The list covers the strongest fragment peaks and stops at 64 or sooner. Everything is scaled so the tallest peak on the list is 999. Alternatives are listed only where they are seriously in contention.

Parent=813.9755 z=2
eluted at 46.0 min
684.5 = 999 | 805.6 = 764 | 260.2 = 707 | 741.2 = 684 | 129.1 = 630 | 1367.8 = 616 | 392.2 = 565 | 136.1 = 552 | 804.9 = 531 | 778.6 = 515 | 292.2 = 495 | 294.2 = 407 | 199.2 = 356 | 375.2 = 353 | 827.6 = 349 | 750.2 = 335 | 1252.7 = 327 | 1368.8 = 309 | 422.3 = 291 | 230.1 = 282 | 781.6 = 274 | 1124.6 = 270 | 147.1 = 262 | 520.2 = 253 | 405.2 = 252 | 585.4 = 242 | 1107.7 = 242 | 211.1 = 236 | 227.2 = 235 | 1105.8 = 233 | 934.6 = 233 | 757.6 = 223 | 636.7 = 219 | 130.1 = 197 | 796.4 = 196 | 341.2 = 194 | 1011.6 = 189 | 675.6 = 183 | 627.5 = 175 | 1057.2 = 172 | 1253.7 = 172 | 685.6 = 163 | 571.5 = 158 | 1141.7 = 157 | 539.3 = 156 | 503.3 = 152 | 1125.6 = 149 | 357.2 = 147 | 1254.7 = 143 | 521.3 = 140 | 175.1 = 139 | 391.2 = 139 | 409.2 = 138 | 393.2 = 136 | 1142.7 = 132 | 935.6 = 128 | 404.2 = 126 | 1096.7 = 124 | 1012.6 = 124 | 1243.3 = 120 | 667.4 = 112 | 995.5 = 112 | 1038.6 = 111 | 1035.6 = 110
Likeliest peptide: IIEELREQLKDLK
Reliability: very strong, 99%
Modified residues: none; Error: +0.8 ppm; Cleavages seen: 8 of 12; Source protein: Uveal autoantigen with coiled-coil domains and ankyrin repeats (Uaca, Q8CGB3); Residues: 543-555; Neutral mass: 1625.936 Da; Order taken from the database: L5-Q8
Peak identities:
684.5	b11++
260.2	y2
741.2	b12++
129.1	y1-H2O
1367.8	b11
804.9	precursor-H2O++
199.2	a2
375.2	y3
1252.7	b10
1368.8	b11 M+1
1124.6	b9
147.1	y1
227.2	b2
757.6	y12++
1011.6	b8
503.3	y4
357.2	y3-H2O
1142.7	y9

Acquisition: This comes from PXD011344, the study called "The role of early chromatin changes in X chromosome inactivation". Source species: Mus musculus. Experimental condition: strain: TX1072 female embryonic stem cell line or derived clone; material: embryonic stem cell nuclear extract; extract: anti-FLAG immunoprecipitation, on-bead digest. The enzyme used for digestion was trypsin. For these measurements the instrument was Orbitrap Fusion and fragmentation was done by HCD. Low-resolution MS/MS; allow 0.5 m/z on fragment masses.